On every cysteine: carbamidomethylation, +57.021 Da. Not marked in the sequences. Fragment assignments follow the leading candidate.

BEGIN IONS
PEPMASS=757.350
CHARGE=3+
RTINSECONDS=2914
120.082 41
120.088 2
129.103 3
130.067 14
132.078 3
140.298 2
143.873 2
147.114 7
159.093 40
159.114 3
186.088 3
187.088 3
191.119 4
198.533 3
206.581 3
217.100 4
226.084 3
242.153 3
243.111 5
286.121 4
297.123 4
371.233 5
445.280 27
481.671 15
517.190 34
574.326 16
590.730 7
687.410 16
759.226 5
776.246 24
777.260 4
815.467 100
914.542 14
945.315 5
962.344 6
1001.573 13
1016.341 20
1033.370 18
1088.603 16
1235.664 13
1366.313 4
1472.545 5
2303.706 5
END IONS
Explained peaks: y1 (147.114), y4 (445.280), y5 (574.326), y6 (687.410), y8 (815.467), y9 (914.542), y10 (1001.573), y11 (1088.603), y12 (1235.664), b2 (186.088), y1-18 (129.103), y3-17 (371.233), b3-17 (297.123), internal-QL (242.153), immonium F (120.082), immonium W (159.093)
Candidate: QGQCGSCWAFSSVGALEGQLK
Probability: 90%
Modifications: only the fixed ones
Formula: C96H148N28O32S2
Intensity explained: 61%
Backbone bonds with an ion: 10 of 20
Source protein: Cathepsin K (CTSK, P43235)
Observed mass: 2269.028 Da

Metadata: Sampled organism(s): Homo sapiens. Note that fragmentation was by HCD.